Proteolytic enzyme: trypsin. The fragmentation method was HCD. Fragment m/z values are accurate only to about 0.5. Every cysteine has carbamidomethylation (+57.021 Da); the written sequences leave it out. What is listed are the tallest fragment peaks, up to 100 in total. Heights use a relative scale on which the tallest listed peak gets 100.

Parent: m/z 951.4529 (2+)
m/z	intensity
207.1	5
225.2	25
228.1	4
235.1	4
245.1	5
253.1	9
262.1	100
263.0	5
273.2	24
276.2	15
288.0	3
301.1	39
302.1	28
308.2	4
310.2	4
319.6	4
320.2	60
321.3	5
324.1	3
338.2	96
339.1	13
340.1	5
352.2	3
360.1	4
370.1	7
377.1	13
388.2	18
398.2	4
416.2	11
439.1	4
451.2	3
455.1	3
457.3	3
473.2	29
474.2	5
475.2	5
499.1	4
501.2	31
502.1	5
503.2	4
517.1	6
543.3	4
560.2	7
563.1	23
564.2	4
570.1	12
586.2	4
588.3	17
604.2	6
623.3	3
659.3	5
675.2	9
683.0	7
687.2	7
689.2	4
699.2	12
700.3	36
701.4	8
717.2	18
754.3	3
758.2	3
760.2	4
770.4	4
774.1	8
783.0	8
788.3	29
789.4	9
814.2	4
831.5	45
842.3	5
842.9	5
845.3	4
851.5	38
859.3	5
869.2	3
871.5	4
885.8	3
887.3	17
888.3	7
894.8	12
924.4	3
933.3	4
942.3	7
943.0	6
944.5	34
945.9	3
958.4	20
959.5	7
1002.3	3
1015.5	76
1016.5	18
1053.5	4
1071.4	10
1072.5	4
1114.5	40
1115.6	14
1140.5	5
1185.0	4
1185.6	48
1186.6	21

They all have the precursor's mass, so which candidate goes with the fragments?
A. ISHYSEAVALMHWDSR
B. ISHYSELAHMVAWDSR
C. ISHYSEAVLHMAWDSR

ISHYSEAVALMHWDSR, listed as A. The matched b and y ions number 20 for A, 14 for B and 16 for C.

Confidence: very strong, 99%
Assignments: y2-NH3 at 245.1, y2 at 262.1, a3 at 310.2, b3-H2O at 320.2, b3 at 338.2, y3-NH3 at 360.1, y3 at 377.1, a4 at 473.2, b4 at 501.2, b4 13C at 502.1, a5 at 560.2, y4 at 563.1, y4 13C at 564.2, b5 at 588.3, a6 at 689.2, b6-H2O at 699.2, y5 at 700.3, b6 at 717.2, b7-H2O at 770.4, b7 at 788.3, b7 13C at 789.4, y6 at 831.5, y14(2+) at 851.5, b8 at 887.3, b8 13C at 888.3, y15(2+) at 894.8, y7 at 944.5, b9 at 958.4, b9 13C at 959.5, y8 at 1015.5, y8 13C at 1016.5, b10-H2O at 1053.5, b10 at 1071.4, b10 13C at 1072.5, y9 at 1114.5, y9 13C at 1115.6, y10 at 1185.6, y10 13C at 1186.6